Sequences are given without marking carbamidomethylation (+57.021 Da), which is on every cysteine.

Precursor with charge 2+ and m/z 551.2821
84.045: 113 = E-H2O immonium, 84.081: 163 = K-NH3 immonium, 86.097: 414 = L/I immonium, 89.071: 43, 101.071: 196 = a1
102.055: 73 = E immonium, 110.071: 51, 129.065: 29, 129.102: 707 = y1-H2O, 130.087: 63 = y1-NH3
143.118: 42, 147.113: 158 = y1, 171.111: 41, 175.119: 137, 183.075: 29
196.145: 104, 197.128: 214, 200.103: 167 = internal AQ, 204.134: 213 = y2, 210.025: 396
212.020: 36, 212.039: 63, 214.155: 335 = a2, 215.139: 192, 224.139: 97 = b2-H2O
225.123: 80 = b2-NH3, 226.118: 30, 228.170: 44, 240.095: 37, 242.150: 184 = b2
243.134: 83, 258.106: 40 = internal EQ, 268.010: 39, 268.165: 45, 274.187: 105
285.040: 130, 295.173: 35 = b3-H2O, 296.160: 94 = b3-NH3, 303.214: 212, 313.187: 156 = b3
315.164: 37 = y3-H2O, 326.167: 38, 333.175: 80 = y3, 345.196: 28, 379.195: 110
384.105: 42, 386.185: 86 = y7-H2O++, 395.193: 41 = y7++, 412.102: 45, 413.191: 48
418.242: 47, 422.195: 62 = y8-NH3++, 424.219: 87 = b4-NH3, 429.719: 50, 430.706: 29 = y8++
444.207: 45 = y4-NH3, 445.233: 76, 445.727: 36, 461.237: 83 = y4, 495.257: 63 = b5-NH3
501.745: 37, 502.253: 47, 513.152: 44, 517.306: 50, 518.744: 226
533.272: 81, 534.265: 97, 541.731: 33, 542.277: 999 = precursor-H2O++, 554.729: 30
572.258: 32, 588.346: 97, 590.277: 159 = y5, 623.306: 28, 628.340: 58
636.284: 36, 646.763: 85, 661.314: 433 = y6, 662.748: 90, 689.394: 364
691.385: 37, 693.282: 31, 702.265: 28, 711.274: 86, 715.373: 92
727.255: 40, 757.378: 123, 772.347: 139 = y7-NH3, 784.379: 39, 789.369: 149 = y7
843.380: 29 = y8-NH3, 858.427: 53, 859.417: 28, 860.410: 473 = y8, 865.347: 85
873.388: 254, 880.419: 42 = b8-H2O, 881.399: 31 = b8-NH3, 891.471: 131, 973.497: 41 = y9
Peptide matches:
* QLAQAEQEGK | secure
Modified residues: none; Share of listed intensity explained: 56%; Protein match: Centrosome-associated protein CEP250 (CEP250, Q9BV73); Residues: 832-841; Organism: Homo sapiens; Precursor neutral mass: 1100.550 Da

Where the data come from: Organism(s): Homo sapiens. The experiment used HCD for fragmentation.